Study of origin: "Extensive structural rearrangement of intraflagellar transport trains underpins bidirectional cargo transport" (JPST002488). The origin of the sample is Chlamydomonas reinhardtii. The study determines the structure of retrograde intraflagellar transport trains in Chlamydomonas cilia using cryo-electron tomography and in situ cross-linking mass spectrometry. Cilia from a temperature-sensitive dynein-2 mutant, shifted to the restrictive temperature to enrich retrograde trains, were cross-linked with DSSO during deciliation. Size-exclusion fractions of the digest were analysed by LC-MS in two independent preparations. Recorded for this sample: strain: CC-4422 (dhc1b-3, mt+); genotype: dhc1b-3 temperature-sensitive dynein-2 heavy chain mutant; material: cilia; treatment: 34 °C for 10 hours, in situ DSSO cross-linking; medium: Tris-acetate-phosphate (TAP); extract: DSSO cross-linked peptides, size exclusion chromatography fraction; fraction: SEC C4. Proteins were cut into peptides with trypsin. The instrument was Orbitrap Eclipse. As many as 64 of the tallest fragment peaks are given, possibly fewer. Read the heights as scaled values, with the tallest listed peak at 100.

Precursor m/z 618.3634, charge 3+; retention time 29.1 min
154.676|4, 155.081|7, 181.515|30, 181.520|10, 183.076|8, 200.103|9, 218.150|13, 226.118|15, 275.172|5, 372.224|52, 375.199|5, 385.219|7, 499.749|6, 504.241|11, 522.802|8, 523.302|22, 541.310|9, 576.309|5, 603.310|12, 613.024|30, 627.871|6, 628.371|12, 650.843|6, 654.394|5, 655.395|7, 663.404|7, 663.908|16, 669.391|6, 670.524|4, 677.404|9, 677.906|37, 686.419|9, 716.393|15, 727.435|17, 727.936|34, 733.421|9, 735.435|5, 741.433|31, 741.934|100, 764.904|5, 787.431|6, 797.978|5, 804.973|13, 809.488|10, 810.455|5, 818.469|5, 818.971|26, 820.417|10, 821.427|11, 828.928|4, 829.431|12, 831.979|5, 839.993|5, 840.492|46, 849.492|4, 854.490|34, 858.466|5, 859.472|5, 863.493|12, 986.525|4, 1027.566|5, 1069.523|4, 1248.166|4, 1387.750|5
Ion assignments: 218.150 y2, 275.172 y3, 372.224 y4, 809.488 y8, 385.219 b3, 541.310 b5, 654.394 b6, 522.802 b9^2, 627.871 b11^2, 677.404 b12^2, 741.433 b13^2, 818.469 b15^2, 839.993 y16-18^2, 523.302 b5-18, 1027.566 b9-17, 226.118 internal PGA
Best match: RVEGVLYARPLVQPGAK, probability 0.99
Chemical formula: C84H141N25O22 | Intensity explained: 24% | Backbone bonds with an ion: 9 of 16 | Source protein: ATP-grasp domain-containing protein (CHLRE_13g582800v5, A0A2K3D0I5) | Organism: Chlamydomonas reinhardtii | Neutral mass: 1852.068 Da
Another precursor seems to contribute: AQQDLADKQAALVEAER (3+, m/z 619.32): 200.103 b2, 375.199 y3, 504.241 y4, 603.310 y5, 716.393 y6, 787.431 y7, 858.466 y8, 986.525 y9, 1069.523 b10